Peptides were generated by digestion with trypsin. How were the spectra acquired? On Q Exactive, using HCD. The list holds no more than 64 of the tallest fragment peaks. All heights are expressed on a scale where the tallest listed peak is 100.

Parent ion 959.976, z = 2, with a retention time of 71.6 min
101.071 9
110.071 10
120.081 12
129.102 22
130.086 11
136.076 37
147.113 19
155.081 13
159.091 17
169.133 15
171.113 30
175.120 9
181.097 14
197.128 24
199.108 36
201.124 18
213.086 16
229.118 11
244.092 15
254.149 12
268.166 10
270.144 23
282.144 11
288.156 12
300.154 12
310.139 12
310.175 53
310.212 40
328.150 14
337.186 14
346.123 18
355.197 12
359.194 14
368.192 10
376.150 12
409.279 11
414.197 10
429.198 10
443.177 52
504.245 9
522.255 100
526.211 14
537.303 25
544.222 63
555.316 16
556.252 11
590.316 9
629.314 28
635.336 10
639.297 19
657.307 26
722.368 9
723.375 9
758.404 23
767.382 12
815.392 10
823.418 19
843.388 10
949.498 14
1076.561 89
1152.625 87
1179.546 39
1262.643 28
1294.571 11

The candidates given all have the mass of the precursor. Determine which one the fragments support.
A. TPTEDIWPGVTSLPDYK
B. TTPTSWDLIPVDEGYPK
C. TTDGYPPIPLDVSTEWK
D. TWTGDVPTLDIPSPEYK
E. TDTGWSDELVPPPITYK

Option A.

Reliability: 0.99
Assigned peaks: {"y4": 522.255, "y10": 1076.561, "b5": 544.222, "y2": 310.175, "int. PTED": 443.177, "Y immonium": 136.076, "b2": 199.108, "a2": 171.113, "y11": 1262.643, "a6": 629.314, "b6": 657.307, "int. VTS-H2O": 270.144, "y1-H2O": 129.102, "y1": 147.113, "y7": 823.418, "b6-H2O": 639.297, "int. VT": 201.124, "int. TED": 346.123, "W immonium": 159.091, "int. PD": 213.086, "int. PGVTSL": 555.316, "b5-H2O": 526.211, "int. PTE": 328.150, "b2-H2O": 181.097, "int. PG": 155.081, "int. PDY": 376.150, "int. PGVT": 355.197, "int. PGV": 254.149, "int. VTS": 288.156, "int. PTE-H2O": 310.139, "b3": 300.154, "int. DI": 229.118, "b3-H2O": 282.144, "y1-NH3": 130.086, "b4": 429.198, "a7": 815.392, "b7": 843.388, "y5": 635.336, "y6": 722.368, "y4-H2O": 504.245}